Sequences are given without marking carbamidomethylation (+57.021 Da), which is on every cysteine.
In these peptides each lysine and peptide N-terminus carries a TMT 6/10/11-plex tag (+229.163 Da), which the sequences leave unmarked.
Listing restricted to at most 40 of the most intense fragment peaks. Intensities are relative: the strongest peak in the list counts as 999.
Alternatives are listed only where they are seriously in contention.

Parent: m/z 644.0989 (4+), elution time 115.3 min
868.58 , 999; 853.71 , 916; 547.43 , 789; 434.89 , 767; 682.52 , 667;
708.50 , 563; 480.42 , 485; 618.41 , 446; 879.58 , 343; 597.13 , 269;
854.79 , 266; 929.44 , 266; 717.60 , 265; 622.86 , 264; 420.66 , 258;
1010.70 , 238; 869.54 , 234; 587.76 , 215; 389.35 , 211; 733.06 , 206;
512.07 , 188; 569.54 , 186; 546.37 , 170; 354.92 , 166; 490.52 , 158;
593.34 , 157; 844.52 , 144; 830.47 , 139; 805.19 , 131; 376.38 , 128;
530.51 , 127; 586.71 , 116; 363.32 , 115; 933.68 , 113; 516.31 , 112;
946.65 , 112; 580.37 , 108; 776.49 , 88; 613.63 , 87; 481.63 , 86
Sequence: IHLDCPGSTPDTIVVVAGNK with a sodium ion in place of a proton (+21.982 Da) (unlocalised)
Posterior probability: 0.90
Source protein: Myosin-binding protein C, cardiac-type (Mybpc3, Q3UIK0)
Protein positions: 651-670
Organism: Mus musculus
Matched peaks:
376.38: y1+
490.52: y2+
547.43: y3+
618.41: y4+
717.60: y5+
682.52: y11++
733.06: y12++
776.49: y13++
805.19: y14++
853.71: y15++
933.68: y16++
480.42: b2+
593.34: b3+
708.50: b4+
354.92: b4++
868.58: b5+
434.89: b5++
512.07: b7++
879.58: b14++
869.54: b5+ iso1

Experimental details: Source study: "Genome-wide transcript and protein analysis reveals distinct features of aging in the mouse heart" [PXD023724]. The origin of the sample is Mus musculus. Cross-sectional aging study of hearts from genetically diverse Diversity Outbred mice at 6, 12 and 18 months of age, combining transcriptome and TMT proteome data to find age-related changes and genetic loci modulating them. Ten mice of mixed age and sex were labelled per TMT 10-plex batch, and each batch was fractionated. Sample details: strain: Diversity Outbred; material: heart; mixed in run: 10 mice of ages 6, 12 and 18 months, both sexes. Enzymatic digestion was performed using trypsin. These are CID spectra acquired on Orbitrap Fusion. Expect fragment mass errors of up to 0.5 m/z.